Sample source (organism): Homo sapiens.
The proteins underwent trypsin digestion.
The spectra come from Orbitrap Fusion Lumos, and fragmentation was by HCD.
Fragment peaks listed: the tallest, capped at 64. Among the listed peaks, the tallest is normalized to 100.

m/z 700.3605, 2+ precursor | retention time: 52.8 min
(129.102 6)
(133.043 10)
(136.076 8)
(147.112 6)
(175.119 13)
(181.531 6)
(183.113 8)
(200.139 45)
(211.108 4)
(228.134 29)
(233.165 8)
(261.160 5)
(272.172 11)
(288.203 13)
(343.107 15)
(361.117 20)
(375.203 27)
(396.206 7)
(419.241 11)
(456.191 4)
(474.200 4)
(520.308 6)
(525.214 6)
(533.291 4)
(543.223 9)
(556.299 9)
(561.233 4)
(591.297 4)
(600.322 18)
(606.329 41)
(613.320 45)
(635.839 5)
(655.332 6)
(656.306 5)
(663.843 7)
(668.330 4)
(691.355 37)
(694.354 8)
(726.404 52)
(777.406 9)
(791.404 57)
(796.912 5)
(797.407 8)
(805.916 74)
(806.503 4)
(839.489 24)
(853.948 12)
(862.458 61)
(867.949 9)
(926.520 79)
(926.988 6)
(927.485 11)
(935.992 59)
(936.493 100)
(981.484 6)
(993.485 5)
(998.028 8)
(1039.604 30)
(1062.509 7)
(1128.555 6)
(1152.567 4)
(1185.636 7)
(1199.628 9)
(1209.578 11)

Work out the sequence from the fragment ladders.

Neutral mass 1398.706 Da (precursor m/z 700.3605, 2+).

From the C-terminus, the y series, with water plus one proton (19.018) as its origin:
y1 175.119: +156.101 = R
y2 272.172: +97.053 = P
y3 419.241: +147.069 = F
y4 556.299: +137.058 = H
y5 613.320: +57.021 = G
y6 726.404: +113.084 = L/I
y7 839.489: +113.085 = L/I
y8 926.520: +87.031 = S
y9 1039.604: +113.084 = L/I
y10 1199.628: +160.024 = C(+57.02)
From the last y ion to the whole peptide (MH+): 200.09 = maybe A + E; order not shown

For the b series, read from the N-terminus and start from a proton (1.007):
b ion 361.117: +360.110 = residues left unassigned
b ion 474.200: +113.083 = L/I
b ion 561.233: +87.033 = S
b ion 981.484: +420.251 = residues left unassigned
b ion 1128.555: +147.071 = F
Remaining mass between the last b ion and MH+ - H2O: 253.15 = maybe P + R; order not shown

Reading, N- to C-terminus: [200.09]C[Carbamidomethyl]LSLLGHFPR (unresolved stretches are given as masses). Read L as L or I.

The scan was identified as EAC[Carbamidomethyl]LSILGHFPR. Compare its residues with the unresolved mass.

200.09 = EA (calculated 200.080)
Total: 1398.708 Da calculated, 1398.706 Da from the precursor.

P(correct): 99%
Fragment annotation: 133.043 Imm-C(cam) | 175.119 y1 | 272.172 y2 | 343.107 b3-H2O | 361.117 b3 | 419.241 y3 | 456.191 b4-H2O | 474.200 b4 | 520.308 y9^2 | 543.223 b5-H2O | 556.299 y4 | 561.233 b5 | 600.322 y10^2 | 613.320 y5 | 635.839 y11^2 | 656.306 b6-H2O | 691.355 p-H2O^2 | 726.404 y6 | 839.489 y7 | 926.520 y8 | 981.484 b9 | 1039.604 y9 | 1128.555 b10 | 1199.628 y10